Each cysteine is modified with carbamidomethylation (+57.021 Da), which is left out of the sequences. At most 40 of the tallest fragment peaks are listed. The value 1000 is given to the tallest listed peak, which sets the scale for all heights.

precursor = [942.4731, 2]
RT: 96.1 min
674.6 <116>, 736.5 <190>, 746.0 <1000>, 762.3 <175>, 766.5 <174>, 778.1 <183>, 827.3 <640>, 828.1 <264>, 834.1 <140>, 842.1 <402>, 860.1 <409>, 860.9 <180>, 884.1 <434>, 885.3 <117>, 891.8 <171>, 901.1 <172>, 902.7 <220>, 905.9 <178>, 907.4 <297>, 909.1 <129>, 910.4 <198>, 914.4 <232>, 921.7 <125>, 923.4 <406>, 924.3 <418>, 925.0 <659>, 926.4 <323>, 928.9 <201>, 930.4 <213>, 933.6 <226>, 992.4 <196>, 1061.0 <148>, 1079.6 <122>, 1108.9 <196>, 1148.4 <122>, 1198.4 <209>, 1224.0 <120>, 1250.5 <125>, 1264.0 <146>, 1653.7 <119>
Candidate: FQSSAVSALQEAAEAYLV
Confidence: 60%
Peak identities:
674.6 <116> ?, 736.5 <190> y(7)+, 746.0 <1000> ?, 762.3 <175> ?, 766.5 <174> ?, 778.1 <183> ?, 827.3 <640> ?, 828.1 <264> ?, 834.1 <140> ?, 842.1 <402> ?, 860.1 <409> ?, 860.9 <180> ?, 884.1 <434> ?, 885.3 <117> ?, 891.8 <171> ?, 901.1 <172> ?, 902.7 <220> ?, 905.9 <178> ?, 907.4 <297> ?, 909.1 <129> ?, 910.4 <198> ?, 914.4 <232> ?, 921.7 <125> ?, 923.4 <406> ?, 924.3 <418> ?, 925.0 <659> ?, 926.4 <323> ?, 928.9 <201> ?, 930.4 <213> ?, 933.6 <226> prec-H2O++, 992.4 <196> ?, 1061.0 <148> ?, 1079.6 <122> ?, 1108.9 <196> ?, 1148.4 <122> b(11)+, 1198.4 <209> ?, 1224.0 <120> ?, 1250.5 <125> ?, 1264.0 <146> ?, 1653.7 <119> b(16)+

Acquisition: Digestion enzyme: trypsin. Fragmentation used: CID. Fragment m/z values are accurate only to about 0.5.